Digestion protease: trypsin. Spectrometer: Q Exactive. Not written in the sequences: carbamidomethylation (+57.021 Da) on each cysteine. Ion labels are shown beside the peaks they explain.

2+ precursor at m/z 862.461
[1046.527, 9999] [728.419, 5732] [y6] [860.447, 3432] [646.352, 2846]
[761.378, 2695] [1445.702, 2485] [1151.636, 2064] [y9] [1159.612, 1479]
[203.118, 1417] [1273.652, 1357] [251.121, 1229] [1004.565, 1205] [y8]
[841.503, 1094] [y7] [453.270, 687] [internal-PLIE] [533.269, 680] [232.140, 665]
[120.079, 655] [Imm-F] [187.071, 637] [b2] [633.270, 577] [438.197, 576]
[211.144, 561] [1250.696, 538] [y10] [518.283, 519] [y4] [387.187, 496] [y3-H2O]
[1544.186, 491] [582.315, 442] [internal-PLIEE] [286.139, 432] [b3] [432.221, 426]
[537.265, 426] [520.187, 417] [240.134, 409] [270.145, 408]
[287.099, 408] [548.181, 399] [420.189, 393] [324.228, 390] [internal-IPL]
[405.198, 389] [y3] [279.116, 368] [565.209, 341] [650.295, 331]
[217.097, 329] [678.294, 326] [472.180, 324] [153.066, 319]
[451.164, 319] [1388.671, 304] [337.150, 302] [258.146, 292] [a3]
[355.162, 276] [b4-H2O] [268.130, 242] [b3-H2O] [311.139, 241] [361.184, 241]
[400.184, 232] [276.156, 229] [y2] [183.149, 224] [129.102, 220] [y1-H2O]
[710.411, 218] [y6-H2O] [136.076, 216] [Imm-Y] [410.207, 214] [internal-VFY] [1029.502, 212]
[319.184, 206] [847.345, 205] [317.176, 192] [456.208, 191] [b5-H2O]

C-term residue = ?
Residue: lysine (K).

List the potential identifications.
EGVSTVFYIPLIEEK, almost certain, 99%
Looks chimeric with: FMGDNIWVDLTAEGR [z=2] - 232.140 is y2; 279.116 is b2; 361.184 is y3; 432.221 is y4; 451.164 is b4; 533.269 is y5; 565.209 is b5; 646.352 is y6; 678.294 is b6; 761.378 is y7; 860.447 is y8; 1046.527 is y9; 1159.612 is y10; 1273.652 is y11; 1445.702 is y13